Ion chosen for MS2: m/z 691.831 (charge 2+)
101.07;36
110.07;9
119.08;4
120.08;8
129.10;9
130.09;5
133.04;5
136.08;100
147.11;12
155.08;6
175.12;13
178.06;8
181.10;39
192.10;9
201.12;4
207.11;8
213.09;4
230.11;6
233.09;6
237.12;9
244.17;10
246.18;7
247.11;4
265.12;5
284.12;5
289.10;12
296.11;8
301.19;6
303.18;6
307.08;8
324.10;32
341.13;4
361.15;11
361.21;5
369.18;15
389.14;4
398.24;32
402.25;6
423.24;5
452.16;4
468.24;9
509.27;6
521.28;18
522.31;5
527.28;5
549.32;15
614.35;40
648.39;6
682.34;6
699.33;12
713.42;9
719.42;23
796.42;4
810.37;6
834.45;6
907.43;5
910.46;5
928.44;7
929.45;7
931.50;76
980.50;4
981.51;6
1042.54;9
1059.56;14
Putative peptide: YC(+57.02)QPDAVFVQR
Confidence: secure
Calculated mass: 1381.6449 Da
Matched intensity: 51%
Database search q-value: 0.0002
From protein: Chitin-binding type-2 domain-containing protein (ule-1, O01780)
Precursor neutral mass: 1381.647 Da
Residues the ladder does not order: Y1-C2
Peak labels: y1 175.12; y2 303.18; y3 402.25; y4 549.32; y5 648.39; y6 719.42; y7 834.45; y8 931.50; y9 1059.56; b2 324.10; b3 452.16; y9-NH3 1042.54; y9-H2O++ 521.28; a2 296.11; internal-PD 213.09; internal-PDA 284.12; internal-C(+57.02)Q 289.10; Q immonium 101.07; F immonium 120.08; C(cam) immonium 133.04; Y immonium 136.08

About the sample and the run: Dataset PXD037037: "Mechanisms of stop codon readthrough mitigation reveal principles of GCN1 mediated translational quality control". The study covers Caenorhabditis elegans and Homo sapiens. Protease: trypsin. Spectra from Q Exactive HF, fragmentation method HCD.